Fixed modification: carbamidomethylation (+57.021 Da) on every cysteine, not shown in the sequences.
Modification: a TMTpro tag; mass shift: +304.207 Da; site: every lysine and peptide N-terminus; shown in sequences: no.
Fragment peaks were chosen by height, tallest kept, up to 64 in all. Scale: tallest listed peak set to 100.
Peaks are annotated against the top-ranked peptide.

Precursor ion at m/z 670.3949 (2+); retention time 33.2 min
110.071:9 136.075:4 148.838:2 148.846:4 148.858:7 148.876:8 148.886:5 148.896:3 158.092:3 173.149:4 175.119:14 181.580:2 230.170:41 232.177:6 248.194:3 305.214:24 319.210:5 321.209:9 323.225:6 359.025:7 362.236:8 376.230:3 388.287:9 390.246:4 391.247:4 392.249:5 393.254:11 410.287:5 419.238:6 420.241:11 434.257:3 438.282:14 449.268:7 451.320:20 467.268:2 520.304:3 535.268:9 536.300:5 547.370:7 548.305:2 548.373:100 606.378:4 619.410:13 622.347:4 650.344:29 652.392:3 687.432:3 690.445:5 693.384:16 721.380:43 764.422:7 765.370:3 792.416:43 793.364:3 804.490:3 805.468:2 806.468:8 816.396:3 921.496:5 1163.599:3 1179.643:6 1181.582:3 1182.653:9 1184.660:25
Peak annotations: intact tag at 305.21, b1 at 362.24, b2 at 449.27, y1 at 451.32, b3 at 536.30, y2 at 548.37, y3 at 619.41, a4 at 622.35, b4 at 650.34, y4 at 690.45, a5 at 693.38, b5 at 721.38, a6 at 764.42, b6 at 792.42, y5 at 804.49
Candidate: GSSNAAPK (99%)
PTMs: only the fixed ones
Chemical formula: C45[13C]14H100N12[15N]4O18
Calculated monoisotopic mass: 1338.7753 Da
Matched intensity: 51%
Bonds covered: 7 of 7
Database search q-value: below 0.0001
Protein: Armadillo repeat containing, X-linked 4 (Armcx4, E9PWM3)
Position in protein: 811-818
Organism: Mus musculus
Precursor neutral mass: 1338.775 Da
Residues the ladder does not order: none

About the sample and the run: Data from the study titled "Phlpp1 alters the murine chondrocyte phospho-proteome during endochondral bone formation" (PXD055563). In terms of species, the sample is from Mus musculus. The sample: material: chondrocytes; extract: total protein (unenriched); fraction: 05. The proteins had been digested by trypsin. MS instrument: Orbitrap Fusion Lumos.